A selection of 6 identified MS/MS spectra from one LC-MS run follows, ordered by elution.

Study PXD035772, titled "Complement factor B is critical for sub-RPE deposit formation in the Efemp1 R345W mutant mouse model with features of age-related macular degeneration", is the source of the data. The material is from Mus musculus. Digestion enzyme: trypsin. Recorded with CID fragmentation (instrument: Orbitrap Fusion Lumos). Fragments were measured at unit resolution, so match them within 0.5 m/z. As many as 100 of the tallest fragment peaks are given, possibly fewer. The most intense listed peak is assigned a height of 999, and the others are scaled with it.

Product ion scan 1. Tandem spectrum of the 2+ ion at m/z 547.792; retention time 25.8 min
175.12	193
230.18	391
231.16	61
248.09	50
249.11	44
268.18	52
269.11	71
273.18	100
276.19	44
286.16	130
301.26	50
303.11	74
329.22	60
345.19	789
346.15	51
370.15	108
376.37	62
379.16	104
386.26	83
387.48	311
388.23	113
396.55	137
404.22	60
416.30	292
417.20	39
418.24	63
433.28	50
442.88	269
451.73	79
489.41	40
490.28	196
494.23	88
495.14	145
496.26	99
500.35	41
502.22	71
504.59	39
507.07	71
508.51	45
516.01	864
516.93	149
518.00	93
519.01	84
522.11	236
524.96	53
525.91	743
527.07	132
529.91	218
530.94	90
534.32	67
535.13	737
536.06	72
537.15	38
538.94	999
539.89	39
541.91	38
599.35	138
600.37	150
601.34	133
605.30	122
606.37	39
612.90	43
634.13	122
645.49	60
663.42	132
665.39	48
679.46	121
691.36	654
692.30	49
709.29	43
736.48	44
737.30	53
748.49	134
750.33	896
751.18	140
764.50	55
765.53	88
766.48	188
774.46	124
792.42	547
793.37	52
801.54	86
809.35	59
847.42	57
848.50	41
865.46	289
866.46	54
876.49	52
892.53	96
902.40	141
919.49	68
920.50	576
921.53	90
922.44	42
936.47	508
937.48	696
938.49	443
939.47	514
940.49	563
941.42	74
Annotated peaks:
538.94 → prec-H2O++
750.33 → y6+
345.19 → b1+
691.36 → b4+
920.50 → b6+
792.42 → b5+
416.30 → b2+
175.12 → y1+
902.40 → b6-H2O+
751.18 → y6+ 13C
286.16 → y2-NH3+
774.46 → b5-H2O+
679.46 → y5+
388.23 → a2+
921.53 → b6+ 13C
386.26 → y3-H2O+
303.11 → y2+
534.32 → y4-NH3+
404.22 → y3+
793.37 → b5+ 13C
692.30 → b4+ 13C
276.19 → y4++
417.20 → b2+ 13C
Peptide call: [+229.1629]-DAQFTQR
Conf.: high
Share of listed intensity explained: 35%; Protein match: Complexin-3 (Cplx3, Q8R1B5); Measured neutral mass: 1093.569 Da

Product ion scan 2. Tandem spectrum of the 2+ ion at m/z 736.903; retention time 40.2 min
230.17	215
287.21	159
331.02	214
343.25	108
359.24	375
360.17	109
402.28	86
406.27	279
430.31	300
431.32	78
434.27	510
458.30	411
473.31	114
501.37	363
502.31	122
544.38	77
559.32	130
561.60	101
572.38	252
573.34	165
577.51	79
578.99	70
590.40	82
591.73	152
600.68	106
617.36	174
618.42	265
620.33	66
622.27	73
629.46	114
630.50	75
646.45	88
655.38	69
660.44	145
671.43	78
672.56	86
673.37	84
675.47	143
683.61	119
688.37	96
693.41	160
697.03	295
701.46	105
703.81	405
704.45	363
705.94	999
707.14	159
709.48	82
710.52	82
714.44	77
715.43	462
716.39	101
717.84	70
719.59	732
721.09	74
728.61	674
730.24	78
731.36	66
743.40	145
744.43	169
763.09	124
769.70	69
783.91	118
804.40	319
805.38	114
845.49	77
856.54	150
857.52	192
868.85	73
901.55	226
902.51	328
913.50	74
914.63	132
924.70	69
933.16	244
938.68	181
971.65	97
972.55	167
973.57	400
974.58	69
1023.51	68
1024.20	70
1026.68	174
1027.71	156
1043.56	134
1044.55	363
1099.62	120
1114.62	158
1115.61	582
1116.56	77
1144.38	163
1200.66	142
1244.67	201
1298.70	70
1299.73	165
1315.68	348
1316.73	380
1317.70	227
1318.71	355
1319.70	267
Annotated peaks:
359.24 → b1+
501.37 → b3+
430.31 → b2+
572.38 → b4+
901.55 → y9+
617.36 → y6+
972.55 → y10+
1114.62 → y12+
856.54 → b7+
743.40 → b6+
1043.56 → y11+
502.31 → b3+ 13C
629.46 → b5+
473.31 → a3+
360.17 → b1+ 13C
402.28 → a2+
431.32 → b2+ 13C
544.38 → a4+
913.50 → b8+
1298.70 → b12+
Peptide call: [+229.1629]-EAAAGNIGGQTVR
Conf.: high
Share of listed intensity explained: 17%; Protein match: Multifunctional protein CAD (Cad, B2RQC6); Measured neutral mass: 1471.791 Da

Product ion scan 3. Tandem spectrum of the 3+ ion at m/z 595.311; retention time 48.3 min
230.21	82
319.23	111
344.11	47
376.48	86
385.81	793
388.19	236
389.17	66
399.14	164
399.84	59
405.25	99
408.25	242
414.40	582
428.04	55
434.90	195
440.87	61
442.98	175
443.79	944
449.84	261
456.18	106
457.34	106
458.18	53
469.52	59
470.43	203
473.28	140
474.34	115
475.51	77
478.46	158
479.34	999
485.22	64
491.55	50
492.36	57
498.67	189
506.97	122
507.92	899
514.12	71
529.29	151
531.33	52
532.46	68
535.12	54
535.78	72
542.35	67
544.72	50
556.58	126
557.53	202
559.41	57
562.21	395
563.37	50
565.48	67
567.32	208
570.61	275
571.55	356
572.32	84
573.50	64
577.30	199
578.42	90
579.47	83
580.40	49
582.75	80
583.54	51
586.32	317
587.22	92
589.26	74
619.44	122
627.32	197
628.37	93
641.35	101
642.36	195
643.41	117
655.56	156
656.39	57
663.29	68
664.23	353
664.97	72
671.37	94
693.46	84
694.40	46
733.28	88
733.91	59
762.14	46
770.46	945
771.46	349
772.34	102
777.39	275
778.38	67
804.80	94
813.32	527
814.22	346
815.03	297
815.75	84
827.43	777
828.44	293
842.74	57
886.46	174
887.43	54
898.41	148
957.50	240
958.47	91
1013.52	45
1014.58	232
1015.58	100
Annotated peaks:
479.34 → b9++
770.46 → y8+
507.92 → b10++
385.81 → y8++
827.43 → y9+
414.40 → y9++
771.46 → y8+ 13C
586.32 → y6+
828.44 → y9+ 13C
449.84 → y10++
957.50 → b9+
388.19 → b2+
1014.58 → b10+
470.43 → b9-H2O++
557.53 → y13++
886.46 → b8+
529.29 → y5+
898.41 → y10+
619.44 → b13-H2O++
319.23 → y3+
1015.58 → b10+ 13C
671.37 → b5+
587.22 → y6+ 13C
958.47 → b9+ 13C
733.28 → b15++
542.35 → b4+
389.17 → b2+ 13C
887.43 → b8+ 13C
Peptide call: [+229.1629]-GTPGESGAAGPSGPIGSR
Conf.: high
Share of listed intensity explained: 47%; Protein match: Collagen alpha-2(I) chain (Col1a2, Q01149); Measured neutral mass: 1782.911 Da

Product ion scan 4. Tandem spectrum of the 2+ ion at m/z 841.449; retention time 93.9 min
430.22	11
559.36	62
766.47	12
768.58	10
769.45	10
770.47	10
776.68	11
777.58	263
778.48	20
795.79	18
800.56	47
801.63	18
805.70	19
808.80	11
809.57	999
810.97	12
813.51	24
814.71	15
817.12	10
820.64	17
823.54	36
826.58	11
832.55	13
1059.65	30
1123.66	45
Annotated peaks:
559.36 → b3+
1123.66 → y7+
766.47 → y4+
769.45 → b5+
Peptide call: [+229.1629]-SLEPLM[+15.9949]EM[+15.9949]NK[+229.1629]
Conf.: fairly high
Share of listed intensity explained: 7%; Protein match: Disks large homolog 2 (Dlg2, Q91XM9); Measured neutral mass: 1680.883 Da

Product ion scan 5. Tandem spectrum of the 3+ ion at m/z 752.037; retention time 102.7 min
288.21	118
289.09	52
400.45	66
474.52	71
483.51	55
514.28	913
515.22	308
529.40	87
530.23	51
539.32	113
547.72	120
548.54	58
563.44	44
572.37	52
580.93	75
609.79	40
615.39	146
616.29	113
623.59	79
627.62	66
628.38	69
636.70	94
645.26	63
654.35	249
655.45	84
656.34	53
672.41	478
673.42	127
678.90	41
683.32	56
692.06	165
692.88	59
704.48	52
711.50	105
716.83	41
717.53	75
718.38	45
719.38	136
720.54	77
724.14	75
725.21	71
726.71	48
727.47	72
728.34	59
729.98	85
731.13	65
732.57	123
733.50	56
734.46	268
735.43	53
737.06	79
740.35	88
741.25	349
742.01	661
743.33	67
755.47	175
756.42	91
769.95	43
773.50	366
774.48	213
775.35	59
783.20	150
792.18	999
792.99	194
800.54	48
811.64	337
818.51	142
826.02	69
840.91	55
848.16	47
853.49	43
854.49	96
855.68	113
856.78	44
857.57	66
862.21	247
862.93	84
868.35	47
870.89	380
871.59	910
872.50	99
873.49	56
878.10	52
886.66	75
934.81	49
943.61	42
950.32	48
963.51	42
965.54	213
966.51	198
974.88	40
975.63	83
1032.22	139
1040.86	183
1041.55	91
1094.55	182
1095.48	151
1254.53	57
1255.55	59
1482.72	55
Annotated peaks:
792.18 → b12++
514.28 → y4+
672.41 → y6+
870.89 → b14++
773.50 → y7+
741.25 → b11++
811.64 → b13-H2O++
515.22 → y4+ 13C
654.35 → y6-H2O+
862.21 → b14-H2O++
774.48 → y7+ 13C
965.54 → b7+
1040.86 → b17++
1094.55 → b8+
755.47 → y7-H2O+
692.06 → b10++
1095.48 → b8+ 13C
783.20 → b12-H2O++
615.39 → y5+
818.51 → b6+
673.42 → y6+ 13C
732.57 → b11-H2O++
288.21 → y2+
872.50 → y8+
854.49 → y8-H2O+ or y15-H2O++
529.40 → b3+
655.45 → y6-H2O+ 13C
717.53 → b5+
580.93 → y10++
645.26 → y11++
1254.53 → b9+
873.49 → y8+ 13C
800.54 → b6-H2O+
718.38 → b5+ 13C
Peptide call: [+229.1629]-NGQSTTFEC[+57.0215]QVTGTPEIR
Conf.: high
Share of listed intensity explained: 54%; Protein match: Titin (Ttn, A2ASS6); Measured neutral mass: 2253.089 Da

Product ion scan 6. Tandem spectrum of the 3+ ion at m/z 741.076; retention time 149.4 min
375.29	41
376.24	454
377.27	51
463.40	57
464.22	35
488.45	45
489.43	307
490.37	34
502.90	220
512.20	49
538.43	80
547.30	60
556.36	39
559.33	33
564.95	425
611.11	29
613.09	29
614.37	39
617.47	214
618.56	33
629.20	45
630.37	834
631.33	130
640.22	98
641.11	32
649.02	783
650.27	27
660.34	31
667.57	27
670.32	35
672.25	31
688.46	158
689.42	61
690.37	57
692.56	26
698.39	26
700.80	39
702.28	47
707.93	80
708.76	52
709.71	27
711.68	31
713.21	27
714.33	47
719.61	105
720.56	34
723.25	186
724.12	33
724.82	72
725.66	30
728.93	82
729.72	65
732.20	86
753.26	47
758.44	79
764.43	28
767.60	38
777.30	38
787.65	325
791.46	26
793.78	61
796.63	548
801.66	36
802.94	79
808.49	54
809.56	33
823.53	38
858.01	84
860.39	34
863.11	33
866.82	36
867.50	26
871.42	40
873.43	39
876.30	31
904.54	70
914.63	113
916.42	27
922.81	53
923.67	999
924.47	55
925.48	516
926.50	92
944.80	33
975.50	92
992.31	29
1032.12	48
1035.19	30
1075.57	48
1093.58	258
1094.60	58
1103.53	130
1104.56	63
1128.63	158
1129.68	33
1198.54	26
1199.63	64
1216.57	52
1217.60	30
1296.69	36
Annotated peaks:
923.67 → b16++
630.37 → b4+
649.02 → y10++
796.63 → y13++
925.48 → b7+
376.24 → y1+
564.95 → y8++
787.65 → y13-H2O++
489.43 → y2+
1093.58 → b9+
502.90 → b8-H2O++
617.47 → y3+
688.46 → y4+
1128.63 → y8+
631.33 → b4+ 13C
914.63 → b16-H2O++
926.50 → b7+ 13C
858.01 → b15-H2O++
538.43 → b9-H2O++
1199.63 → y9+
689.42 → y4+ 13C
1094.60 → b9+ 13C
377.27 → y1+ 13C
1296.69 → y10+
490.37 → y2+ 13C
618.56 → y3+ 13C
1129.68 → y8+ 13C
559.33 → b3+
Peptide call: [+229.1629]-EEAAPPTPAPDDLAQLK[+229.1629]
Conf.: high
Share of listed intensity explained: 67%; Protein match: Protein LYRIC (Mtdh, Q80WJ7); Measured neutral mass: 2220.206 Da